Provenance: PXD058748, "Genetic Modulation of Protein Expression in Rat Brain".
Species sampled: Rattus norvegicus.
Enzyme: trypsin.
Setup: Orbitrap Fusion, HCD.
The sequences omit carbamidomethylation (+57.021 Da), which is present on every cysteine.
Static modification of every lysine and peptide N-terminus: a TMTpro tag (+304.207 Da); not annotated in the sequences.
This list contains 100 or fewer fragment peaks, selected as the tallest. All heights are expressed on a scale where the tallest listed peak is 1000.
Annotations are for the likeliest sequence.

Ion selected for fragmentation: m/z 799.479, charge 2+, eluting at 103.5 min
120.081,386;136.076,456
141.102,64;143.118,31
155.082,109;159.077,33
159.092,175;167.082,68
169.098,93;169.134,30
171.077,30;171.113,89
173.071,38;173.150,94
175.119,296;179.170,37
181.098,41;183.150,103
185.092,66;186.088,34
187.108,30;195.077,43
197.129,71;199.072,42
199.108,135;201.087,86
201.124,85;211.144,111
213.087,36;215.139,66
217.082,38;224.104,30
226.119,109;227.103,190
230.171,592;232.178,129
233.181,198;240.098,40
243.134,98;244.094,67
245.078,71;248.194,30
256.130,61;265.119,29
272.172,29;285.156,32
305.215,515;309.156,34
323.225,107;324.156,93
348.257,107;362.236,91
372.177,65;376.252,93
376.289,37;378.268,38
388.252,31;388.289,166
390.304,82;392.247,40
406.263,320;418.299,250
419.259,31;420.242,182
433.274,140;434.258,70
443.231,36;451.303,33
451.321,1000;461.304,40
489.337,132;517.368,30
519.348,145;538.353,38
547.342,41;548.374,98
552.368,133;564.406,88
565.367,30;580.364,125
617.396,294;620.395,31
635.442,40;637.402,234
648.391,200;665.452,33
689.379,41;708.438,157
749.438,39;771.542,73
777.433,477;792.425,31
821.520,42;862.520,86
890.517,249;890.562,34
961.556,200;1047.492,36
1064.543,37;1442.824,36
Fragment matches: 451.321 y1 | 637.402 y2 | 708.438 y3 | 821.520 y4 | 406.263 b1 | 519.348 b2 | 648.391 b3 | 777.433 b4 | 890.517 b5 | 961.556 b6 | 378.268 a1 | 620.395 a3 | 749.438 a4 | 862.520 a5 | 372.177 internal LEE | 159.092 imm W | 305.215 tag ion
Plausible peptides:
  TLEELAWK, very strong
Chemical formula: C62[13C]14H122N12[15N]4O20 | Bonds covered: 7 of 7 | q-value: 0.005 | Source protein: Family with sequence similarity 184, member A (Fam184a, A0A8I5ZS46)